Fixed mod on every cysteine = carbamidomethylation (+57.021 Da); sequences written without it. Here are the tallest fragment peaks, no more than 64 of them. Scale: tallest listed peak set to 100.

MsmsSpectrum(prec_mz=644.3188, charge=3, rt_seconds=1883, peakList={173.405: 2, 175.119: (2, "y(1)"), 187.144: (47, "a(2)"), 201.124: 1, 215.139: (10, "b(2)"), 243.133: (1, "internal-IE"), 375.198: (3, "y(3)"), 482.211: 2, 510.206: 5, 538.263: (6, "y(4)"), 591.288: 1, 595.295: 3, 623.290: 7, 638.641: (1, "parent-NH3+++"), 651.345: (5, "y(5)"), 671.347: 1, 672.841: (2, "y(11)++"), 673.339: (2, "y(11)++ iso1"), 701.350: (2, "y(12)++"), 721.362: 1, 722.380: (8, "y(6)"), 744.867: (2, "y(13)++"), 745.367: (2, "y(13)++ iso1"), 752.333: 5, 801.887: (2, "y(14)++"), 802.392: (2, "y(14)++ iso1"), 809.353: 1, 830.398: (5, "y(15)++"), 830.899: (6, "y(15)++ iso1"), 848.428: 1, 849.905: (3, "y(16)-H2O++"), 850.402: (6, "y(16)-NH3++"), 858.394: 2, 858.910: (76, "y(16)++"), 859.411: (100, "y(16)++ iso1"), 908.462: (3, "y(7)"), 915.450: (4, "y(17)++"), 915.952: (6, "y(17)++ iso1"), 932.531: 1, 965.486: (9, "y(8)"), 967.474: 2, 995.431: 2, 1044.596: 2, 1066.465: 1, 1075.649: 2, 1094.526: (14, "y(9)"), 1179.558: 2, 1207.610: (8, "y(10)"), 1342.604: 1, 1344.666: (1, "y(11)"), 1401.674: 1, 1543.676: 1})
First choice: TLGGNSGHIEGWALYAER
Est. probability: 99%
Mods: none
Calculated mass: 1929.9333 Da
Mass error: +0.6 ppm
Matched intensity: 88%
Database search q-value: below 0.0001
Source protein: DUF885 domain-containing protein (FEAC_05090, A0A0D8FX93)
Residues: 399-416
Taxon: Ferrimicrobium acidiphilum

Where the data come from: Sample species: Ferrimicrobium acidiphilum DSM 19497. Conditions of this sample: strain: DSM 19497; material: cells. Proteins were subjected to digestion with trypsin. Instrument = Orbitrap Fusion; fragmentation = HCD.